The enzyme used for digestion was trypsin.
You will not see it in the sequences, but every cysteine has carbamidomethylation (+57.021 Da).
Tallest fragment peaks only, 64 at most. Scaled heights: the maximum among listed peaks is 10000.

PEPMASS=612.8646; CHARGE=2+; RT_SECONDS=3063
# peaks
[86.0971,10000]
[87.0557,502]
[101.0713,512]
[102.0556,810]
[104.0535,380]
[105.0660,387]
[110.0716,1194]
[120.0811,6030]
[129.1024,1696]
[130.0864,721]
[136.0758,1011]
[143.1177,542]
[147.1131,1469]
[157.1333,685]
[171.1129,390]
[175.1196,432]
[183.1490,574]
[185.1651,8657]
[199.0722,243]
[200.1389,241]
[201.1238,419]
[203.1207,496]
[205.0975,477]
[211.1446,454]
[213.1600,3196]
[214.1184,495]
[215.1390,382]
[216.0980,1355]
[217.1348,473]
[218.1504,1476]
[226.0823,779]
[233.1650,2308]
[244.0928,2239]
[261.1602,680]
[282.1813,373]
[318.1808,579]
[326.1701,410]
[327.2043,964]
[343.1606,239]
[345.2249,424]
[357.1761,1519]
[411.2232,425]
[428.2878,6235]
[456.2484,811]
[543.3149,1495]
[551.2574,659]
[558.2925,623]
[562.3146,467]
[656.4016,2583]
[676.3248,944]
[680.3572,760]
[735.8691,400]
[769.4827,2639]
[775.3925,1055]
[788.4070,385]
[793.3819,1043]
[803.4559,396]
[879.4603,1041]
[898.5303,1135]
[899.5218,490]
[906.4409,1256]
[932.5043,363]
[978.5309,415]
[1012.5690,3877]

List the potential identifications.
LVNELLDPIAK (99%)

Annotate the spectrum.
immonium L/I (86.0971); a2 (185.1651); y4 (428.2878); y9 (1012.5690); b2 (213.1600); y7 (769.4827); y6 (656.4016); internal NE (244.0928); y1-18 (129.1024); internal NEL (357.1761); y5 (543.3149); y2 (218.1504); y1 (147.1131); internal NE-28 (216.0980); y8 (898.5303); b3 (327.2043); b4 (456.2484); immonium E (102.0556); internal NE-18 (226.0823); y1-17 (130.0864); internal PI-28 (183.1490); immonium N (87.0557); internal VN (214.1184); internal PI (211.1446); y2-17 (201.1238); internal LDP (326.1701); internal PIA (282.1813); y2-18 (200.1389); internal VNE (343.1606)

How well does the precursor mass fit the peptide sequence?
Calculated m/z 612.8635 implies an error of +1.7 ppm.

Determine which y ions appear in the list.
y1, y2, y4, y5, y6, y7, y8 and y9.

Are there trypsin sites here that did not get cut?
Zero missed sites.